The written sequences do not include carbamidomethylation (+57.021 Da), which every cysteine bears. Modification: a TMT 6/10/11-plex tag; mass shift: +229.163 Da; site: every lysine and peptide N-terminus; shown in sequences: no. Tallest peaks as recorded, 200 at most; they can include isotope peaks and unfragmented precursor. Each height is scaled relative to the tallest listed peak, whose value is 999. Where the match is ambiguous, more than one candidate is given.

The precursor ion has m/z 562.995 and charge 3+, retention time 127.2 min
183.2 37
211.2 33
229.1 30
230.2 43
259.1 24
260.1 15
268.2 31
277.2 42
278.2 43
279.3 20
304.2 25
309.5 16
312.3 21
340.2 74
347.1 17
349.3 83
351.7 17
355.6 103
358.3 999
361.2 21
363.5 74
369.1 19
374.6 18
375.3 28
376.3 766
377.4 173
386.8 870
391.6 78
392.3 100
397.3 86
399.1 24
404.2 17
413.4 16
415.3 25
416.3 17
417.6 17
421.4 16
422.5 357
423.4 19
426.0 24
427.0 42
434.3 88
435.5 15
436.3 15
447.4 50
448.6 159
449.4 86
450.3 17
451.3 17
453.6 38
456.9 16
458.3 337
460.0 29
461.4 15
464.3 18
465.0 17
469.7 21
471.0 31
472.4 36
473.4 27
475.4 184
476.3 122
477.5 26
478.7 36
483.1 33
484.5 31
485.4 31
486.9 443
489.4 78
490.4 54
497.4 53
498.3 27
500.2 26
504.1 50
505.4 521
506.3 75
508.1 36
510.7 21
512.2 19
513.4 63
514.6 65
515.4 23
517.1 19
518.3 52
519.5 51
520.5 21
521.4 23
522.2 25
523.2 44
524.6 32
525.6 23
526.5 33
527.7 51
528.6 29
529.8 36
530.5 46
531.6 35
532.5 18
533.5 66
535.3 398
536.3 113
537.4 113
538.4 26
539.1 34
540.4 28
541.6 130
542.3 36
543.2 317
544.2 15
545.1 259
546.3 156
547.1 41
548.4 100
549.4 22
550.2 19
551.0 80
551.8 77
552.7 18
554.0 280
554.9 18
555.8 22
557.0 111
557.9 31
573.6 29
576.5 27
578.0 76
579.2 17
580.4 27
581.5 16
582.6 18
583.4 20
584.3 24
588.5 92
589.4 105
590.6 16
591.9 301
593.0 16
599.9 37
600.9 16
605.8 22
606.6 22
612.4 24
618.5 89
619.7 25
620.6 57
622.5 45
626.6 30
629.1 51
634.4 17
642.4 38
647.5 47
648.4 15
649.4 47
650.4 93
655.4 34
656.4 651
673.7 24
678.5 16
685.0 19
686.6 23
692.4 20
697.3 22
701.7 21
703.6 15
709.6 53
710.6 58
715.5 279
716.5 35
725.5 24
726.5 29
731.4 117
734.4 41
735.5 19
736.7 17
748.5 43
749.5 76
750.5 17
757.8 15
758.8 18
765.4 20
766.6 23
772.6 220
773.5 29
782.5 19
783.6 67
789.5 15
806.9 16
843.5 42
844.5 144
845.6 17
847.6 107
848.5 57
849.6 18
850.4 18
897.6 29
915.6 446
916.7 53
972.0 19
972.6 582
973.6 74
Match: LSDADLAGPLQ(deam)K
Est. probability: 0.99
Calculated mass: 1685.9605 Da
Organism: Homo sapiens
Precursor neutral mass: 1685.963 Da
Order not fixed by the main ion series: L1-D5
Interpreted peaks: 358.3 = y(1)-H2O or y(4) 2+; 376.3 = y(1); 377.4 = y(1) 13C; 386.8 = y(5) 2+; 422.5 = y(6) 2+; 449.4 = b(7)-H2O 2+; 458.3 = b(7) 2+; 486.9 = b(8) 2+; 505.4 = y(2); 506.3 = y(2) 13C; 535.3 = b(9) 2+; 557.0 = prec-H2O 3+; 591.9 = b(10) 2+; 618.5 = y(3); 619.7 = y(3) 13C; 656.4 = b(11) 2+; 715.5 = y(4); 716.5 = y(4) 13C; 731.4 = b(5); 772.6 = y(5); 773.5 = y(5) 13C; 843.5 = y(6); 844.5 = b(6); 845.6 = b(6) 13C; 915.6 = b(7); 916.7 = b(7) 13C; 972.6 = b(8); 973.6 = b(8) 13C

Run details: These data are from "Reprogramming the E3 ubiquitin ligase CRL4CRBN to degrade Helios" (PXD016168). The sample was taken from Homo sapiens. Sample details: run type: fraction series; strain: Jurkat; material: cells; health: T-cell acute lymphoblastic leukemia cell line; time: 4 hours; tmt channels: vehicle (DMSO) x3, ALV1 1 µM, ALV2 1 µM; fraction: 12. Digestion was done with trypsin. MS2 spectra: CID, acquired on Orbitrap Fusion Lumos. Fragment m/z values are accurate only to about 0.5.